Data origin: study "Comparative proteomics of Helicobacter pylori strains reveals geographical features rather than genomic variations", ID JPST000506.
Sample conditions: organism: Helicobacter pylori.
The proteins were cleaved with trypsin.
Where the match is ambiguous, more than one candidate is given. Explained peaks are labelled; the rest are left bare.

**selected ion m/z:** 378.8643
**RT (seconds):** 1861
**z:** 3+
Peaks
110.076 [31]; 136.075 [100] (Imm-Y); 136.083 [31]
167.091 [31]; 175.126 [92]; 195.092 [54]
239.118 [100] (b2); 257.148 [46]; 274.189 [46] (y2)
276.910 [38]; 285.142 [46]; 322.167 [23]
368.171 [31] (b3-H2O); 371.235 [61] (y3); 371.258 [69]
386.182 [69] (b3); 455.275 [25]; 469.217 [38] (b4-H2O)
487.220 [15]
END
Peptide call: THFTNYPVR (confidence 0.85)
Precursor error: +8.2 ppm
Intensity explained: 47%
Cleavages seen: 4 of 8
Protein: Cell division protein FtsA (ftsA, O25629)
Location: 366-374
Organism: Helicobacter pylori
Precursor neutral mass: 1133.571 Da